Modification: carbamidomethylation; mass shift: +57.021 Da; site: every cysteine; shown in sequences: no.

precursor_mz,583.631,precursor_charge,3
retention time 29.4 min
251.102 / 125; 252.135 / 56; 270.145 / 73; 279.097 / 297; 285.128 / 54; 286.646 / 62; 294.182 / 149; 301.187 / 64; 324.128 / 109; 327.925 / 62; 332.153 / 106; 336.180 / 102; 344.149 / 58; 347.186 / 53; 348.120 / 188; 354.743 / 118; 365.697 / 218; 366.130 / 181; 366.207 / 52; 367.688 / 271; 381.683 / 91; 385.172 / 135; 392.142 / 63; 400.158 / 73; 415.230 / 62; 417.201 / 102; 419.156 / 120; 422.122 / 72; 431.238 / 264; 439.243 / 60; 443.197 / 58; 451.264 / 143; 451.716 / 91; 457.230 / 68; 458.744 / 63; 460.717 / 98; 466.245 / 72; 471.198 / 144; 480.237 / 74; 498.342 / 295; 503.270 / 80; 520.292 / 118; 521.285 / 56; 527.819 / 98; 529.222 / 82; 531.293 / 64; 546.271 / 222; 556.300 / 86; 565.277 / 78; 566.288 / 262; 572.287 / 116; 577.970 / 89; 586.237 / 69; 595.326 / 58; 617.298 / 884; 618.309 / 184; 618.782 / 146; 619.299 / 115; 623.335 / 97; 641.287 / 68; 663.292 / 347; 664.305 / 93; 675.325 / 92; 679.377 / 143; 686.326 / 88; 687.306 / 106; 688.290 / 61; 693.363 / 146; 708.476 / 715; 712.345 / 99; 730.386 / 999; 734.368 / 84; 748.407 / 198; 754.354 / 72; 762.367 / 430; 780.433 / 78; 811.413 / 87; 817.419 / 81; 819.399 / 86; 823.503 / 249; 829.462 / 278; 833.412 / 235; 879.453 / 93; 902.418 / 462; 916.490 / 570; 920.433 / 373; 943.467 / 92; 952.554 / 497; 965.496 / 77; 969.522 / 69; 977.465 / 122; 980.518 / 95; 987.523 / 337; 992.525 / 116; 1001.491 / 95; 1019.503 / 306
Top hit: KLTCCVASVIADHFK (0.99)
Modifications: only the fixed ones; Molecular formula: C76H125N21O22S2; Theoretical neutral mass: 1747.8749 Da; Bond coverage: 11 of 14; Residues whose order the peaks leave open: K1-L2, T3-C4, F14-K15
Interpreted peaks: b4++ at 252.14 | y2 at 294.18 | internal ADH at 324.13 | b5++ at 332.15 | y6++ at 365.70 | b6++ at 381.68 | internal DHF at 400.16 | y7++ at 415.23 | b7++ at 417.20 | y3 at 431.24 | b8-H2O++ at 451.72 | y8++ at 458.74 | b8++ at 460.72 | internal ADHF at 471.20 | b4 at 503.27 | y4 at 546.27 | y5 at 617.30 | b5 at 663.29 | y6 at 730.39 | a6 at 734.37 | y13++ at 754.35 | b6 at 762.37 | y7 at 829.46 | b7 at 833.41 | b8-H2O at 902.42 | y8 at 916.49 | b8 at 920.43 | y9-H2O at 969.52 | y9 at 987.52 | b9-H2O at 1001.49 | b9 at 1019.50

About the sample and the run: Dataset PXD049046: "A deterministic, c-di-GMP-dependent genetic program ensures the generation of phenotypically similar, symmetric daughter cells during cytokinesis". The sample analysed here came from Myxococcus xanthus. The sample: material: cells; treatment: biotin 100 µM and cephalexin 35 µg/ml; time: 4 h; medium: 1% CTT liquid medium; extract: streptavidin enrichment of biotinylated proteins, on-bead tryptic digest. Enzyme used for proteolysis: trypsin. Fragmentation was carried out by HCD, with Orbitrap Exploris 480 as the instrument.